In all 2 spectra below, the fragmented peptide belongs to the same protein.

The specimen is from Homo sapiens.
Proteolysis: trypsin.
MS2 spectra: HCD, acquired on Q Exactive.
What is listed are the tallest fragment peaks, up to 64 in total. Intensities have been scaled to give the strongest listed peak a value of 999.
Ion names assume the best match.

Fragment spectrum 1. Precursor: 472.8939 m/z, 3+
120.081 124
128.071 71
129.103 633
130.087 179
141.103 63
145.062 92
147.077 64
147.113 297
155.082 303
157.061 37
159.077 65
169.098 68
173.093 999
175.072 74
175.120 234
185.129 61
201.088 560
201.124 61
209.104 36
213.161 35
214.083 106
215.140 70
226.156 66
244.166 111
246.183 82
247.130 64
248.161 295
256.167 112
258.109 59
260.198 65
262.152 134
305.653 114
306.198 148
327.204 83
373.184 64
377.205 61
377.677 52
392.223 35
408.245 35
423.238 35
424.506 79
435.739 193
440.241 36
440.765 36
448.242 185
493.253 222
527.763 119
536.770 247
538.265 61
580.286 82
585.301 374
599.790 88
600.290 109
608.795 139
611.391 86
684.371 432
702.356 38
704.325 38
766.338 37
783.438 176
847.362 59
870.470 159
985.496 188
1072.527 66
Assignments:
- y1, 147.113
- y2, 248.161
- y3, 377.205
- y4, 448.242
- y5, 585.301
- y6, 684.371
- y7, 783.438
- y7^2+, 392.223
- y8, 870.470
- y8^2+, 435.739
- y9, 985.496
- y9^2+, 493.253
- y10, 1072.527
- y10^2+, 536.770
- y11^2+, 580.286
- y12^2+, 608.795
- b2, 201.088
- b3, 258.109
- y1-H2O, 129.103
- y1-NH3, 130.087
- y10-H2O^2+, 527.763
- y12-H2O^2+, 599.790
- a2, 173.093
- int. GS, 145.062
- int. SS-CO, 147.077
- int. SS-H2O, 157.061
- int. SS, 175.072
- int. HA, 209.104
- int. SVVH, 423.238
- y12-H2O^2+ 13C, 600.290
Peptide: AEGSSN(deam)SVVHAETK
Assignment confidence: 0.99
Alternatives: n/a

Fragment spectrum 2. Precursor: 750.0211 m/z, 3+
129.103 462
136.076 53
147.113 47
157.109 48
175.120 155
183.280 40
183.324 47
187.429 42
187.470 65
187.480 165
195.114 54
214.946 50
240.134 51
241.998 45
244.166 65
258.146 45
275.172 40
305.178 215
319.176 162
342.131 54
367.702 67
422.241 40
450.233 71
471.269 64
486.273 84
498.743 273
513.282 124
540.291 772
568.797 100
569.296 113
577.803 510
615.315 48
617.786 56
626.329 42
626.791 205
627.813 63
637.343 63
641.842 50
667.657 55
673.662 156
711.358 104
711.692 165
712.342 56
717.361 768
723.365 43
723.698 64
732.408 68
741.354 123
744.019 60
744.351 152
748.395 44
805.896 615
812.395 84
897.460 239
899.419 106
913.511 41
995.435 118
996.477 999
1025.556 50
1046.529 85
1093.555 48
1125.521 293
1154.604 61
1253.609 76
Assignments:
- y1, 175.120
- y4, 450.233
- y6, 741.354
- y7, 812.395
- y8, 899.419
- y9, 996.477
- y9^2+, 498.743
- y10, 1125.521
- y11, 1253.609
- y14^2+, 805.896
- b4, 471.269
- b8, 995.435
- b10^2+, 626.791
- y1-H2O, 157.109
- b5-H3PO4, 540.291
- b6-H3PO4, 637.343
- b6-H3PO4^2+, 319.176
- b7-H3PO4^2+, 367.702
- b8-H3PO4, 897.460
- b9-H3PO4, 1025.556
- b9-H3PO4^2+, 513.282
- b10-H3PO4, 1154.604
- b10-H3PO4^2+, 577.803
- b10-H2O^2+, 617.786
- b11-H3PO4^2+, 626.329
- p-H3PO4^3+, 717.361
- p-H2O^3+, 744.019
- p-NH3^3+, 744.351
- int. PP, 195.114
- int. KE-H2O, 240.134
- int. KE, 258.146
- int. PPYK, 486.273
- int. PPYKE, 615.315
- imm. Y, 136.076
Peptide: RQSVS(ph)PPYKEPSAYQSSTR
Assignment confidence: 0.98
Alternatives: n/a

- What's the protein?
  Cyclin-dependent kinase 12 (CDK12, Q9NYV4).

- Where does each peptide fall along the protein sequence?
  RQSVSPPYKEPSAYQSSTR (272-290), AEGSSNSVVHAETK (1423-1436).

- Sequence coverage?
  The covered part amounts to 33 of 1490 residues (2%).